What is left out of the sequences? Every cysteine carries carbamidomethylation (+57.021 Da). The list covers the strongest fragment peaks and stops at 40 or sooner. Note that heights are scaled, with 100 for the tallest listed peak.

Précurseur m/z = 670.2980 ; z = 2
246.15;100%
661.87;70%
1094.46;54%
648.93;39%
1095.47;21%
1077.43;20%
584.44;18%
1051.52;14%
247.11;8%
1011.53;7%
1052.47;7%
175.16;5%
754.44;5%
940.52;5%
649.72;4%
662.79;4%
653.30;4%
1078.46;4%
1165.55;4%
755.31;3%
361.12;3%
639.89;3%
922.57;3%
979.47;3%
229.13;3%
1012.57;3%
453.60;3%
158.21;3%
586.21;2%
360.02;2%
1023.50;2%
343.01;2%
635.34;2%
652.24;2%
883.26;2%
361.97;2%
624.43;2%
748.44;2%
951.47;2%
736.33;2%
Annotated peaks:
- 175.16: y1+
- 246.15: y2+
- 361.12: y3+
- 653.30: y5+
- 754.44: y6+
- 940.52: y8+
- 1011.53: y9+
- 584.44: y10++
- 586.21: b5+
- 979.47: b8+
- 1094.46: b9+
- 1165.55: b10+
- 158.21: y1-NH3+
- 229.13: y2-NH3+
- 635.34: y5-H2O+
- 736.33: y6-H2O+
- 922.57: y8-H2O+
- 1077.43: b9-NH3+
- 951.47: a8+
- 755.31: y6+ isotope
- 1012.57: y9+ isotope
- 1078.46: b9-NH3+ isotope
- 1095.47: b9+ isotope
Best candidate: [Carbamyl]-ERAGETYEDAR
Confidence: likely
Observed mass: 1338.581 Da

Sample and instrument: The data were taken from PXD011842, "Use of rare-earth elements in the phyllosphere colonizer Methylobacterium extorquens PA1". The analysed material came from Methylorubrum extorquens PA1. Sample details: strain: PA1; material: bacterial cells; setting: in planta (Arabidopsis thaliana phyllosphere). The peptides result from digestion with trypsin. The measurements used Orbitrap Fusion as the mass spectrometer and HCD for fragmentation. Expect fragment mass errors of up to 0.5 m/z.